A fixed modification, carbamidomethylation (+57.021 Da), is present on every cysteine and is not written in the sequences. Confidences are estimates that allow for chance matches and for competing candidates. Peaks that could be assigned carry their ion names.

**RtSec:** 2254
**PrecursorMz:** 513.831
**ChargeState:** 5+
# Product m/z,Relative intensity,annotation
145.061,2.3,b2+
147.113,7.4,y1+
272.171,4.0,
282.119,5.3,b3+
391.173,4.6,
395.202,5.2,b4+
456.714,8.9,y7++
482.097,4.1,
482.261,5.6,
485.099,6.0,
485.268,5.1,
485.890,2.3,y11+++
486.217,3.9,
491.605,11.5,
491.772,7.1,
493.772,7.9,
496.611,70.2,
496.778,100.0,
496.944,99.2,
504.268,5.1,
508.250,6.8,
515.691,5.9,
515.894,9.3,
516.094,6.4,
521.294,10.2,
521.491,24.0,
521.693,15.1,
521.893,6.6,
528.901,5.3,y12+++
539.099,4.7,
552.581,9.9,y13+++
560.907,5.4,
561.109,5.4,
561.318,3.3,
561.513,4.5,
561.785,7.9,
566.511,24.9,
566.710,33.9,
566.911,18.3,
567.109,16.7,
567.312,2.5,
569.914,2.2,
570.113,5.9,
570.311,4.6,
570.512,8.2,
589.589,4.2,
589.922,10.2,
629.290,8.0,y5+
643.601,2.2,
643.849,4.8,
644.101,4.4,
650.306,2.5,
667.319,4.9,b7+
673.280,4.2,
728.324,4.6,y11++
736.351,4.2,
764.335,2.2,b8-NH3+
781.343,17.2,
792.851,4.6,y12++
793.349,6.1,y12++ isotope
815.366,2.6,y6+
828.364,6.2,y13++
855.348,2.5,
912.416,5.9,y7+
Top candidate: GSHISQGNEAEEREEPWDHTEK, 0.90
Mods: none; Bond coverage: 11 of 21; Source protein: BRCA1-A complex subunit RAP80 (UIMC1, Q96RL1); Residues: 167-188; Species: Homo sapiens

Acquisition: Organism(s): Homo sapiens. Experimental condition: strain: NB4; material: cells; medium: RPMI-1640; method: label-free nanoLC-MS/MS, Q Exactive, Top10 HCD. Proteolysis was carried out with trypsin. Fragmentation was done with HCD.